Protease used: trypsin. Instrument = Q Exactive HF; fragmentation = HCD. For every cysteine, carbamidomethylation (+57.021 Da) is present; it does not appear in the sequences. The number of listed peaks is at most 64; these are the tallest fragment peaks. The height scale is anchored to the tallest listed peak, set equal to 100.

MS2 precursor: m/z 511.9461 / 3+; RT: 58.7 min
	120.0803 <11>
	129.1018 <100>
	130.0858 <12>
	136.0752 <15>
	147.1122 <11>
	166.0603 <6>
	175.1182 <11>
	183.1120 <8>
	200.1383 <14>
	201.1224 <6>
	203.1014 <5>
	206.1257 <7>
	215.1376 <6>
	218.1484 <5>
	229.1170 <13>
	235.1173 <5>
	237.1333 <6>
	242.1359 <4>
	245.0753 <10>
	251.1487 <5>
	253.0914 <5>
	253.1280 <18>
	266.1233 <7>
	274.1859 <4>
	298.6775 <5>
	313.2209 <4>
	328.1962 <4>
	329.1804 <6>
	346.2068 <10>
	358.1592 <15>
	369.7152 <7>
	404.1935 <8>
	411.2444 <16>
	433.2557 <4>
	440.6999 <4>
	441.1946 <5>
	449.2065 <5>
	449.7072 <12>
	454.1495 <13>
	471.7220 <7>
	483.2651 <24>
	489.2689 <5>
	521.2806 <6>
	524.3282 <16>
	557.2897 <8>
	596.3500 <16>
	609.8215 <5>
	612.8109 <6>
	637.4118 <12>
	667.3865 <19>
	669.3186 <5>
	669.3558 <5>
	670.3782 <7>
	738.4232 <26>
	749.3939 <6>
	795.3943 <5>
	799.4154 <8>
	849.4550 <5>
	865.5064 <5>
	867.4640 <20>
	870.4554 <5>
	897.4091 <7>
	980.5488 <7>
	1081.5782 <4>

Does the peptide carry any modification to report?
Negative.

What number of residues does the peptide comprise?
Residues: 13.

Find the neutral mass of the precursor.
Computed: 1532.816 Da. Method: (m/z − 1.00728) × 3.

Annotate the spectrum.
175.1182 → y1 +R
274.1859 → y2 +V
411.2444 → y3 +H
206.1257 → y3^2
524.3282 → y4 +L
637.4118 → y5 +L
865.5064 → y7 +PM
433.2557 → y7^2
1081.5782 → y9 +DT
609.8215 → y10^2 +H
203.1014 → b2 +TT
669.3186 → b6
897.4091 → b8 +PM
449.2065 → b8^2

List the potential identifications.
TTIHDTPMLLHVR - 99%

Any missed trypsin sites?
The peptide contains none.

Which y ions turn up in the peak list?
y1, y2, y3, y4, y5, y7, y9 and y10.

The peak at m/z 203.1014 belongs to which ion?
The ion observed at m/z 203.1014 is b2. It represents the first 2 residues (TT), charge 1+.